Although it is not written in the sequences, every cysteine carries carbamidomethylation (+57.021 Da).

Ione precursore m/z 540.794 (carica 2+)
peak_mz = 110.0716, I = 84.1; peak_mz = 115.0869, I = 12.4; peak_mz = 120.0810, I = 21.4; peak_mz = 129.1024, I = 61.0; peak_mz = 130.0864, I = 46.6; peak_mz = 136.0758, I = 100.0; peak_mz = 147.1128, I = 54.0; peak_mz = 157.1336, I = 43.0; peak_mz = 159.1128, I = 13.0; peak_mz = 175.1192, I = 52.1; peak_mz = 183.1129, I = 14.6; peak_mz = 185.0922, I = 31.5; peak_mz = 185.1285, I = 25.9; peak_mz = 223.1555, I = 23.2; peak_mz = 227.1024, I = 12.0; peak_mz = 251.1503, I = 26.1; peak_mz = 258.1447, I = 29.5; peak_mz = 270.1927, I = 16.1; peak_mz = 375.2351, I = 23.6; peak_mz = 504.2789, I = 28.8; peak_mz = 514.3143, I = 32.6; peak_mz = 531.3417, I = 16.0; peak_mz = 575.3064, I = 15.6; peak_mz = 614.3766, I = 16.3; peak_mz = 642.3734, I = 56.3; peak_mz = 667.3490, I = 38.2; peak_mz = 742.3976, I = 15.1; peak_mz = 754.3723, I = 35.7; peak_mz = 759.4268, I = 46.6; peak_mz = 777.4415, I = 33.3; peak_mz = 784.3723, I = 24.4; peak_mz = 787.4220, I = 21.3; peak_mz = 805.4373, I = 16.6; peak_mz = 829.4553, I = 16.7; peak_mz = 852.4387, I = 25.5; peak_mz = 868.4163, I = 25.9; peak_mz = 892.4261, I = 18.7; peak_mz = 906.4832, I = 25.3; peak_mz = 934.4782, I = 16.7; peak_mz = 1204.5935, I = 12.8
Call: RLPFQYEK
Match confidence: confident
Modified residues: none | Theoretical neutral mass: 1079.5764 Da | Matched intensity: 45% | Bonds covered: 5 of 7 | Neutral mass: 1079.573 Da | Residues whose order the peaks leave open: R1-L2, P3-F4
Peak labels:
- F immonium, 120.0810
- y1-H2O, 129.1024
- y1-NH3, 130.0864
- Y immonium, 136.0758
- y1, 147.1128
- y2-H2O, 258.1447
- b2, 270.1927
- b4, 514.3143
- a5, 614.3766
- b5, 642.3734
- a6, 777.4415
- b6-H2O, 787.4220
- b6, 805.4373
- a7, 906.4832
- b7, 934.4782

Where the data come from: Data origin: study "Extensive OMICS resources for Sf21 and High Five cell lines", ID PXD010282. Organisms in this study: Spodoptera frugiperda and Trichoplusia ni. Experimental condition: strain: Sf21; material: cells; extract: tryptic peptides, high pH reversed-phase prefractionated; method: MaxQuant Andromeda peak list, HCD FTMS. Protease for the digest: trypsin. These are deconvoluted peaks, so an ion of higher charge, the precursor included, can appear at its 1+ m/z.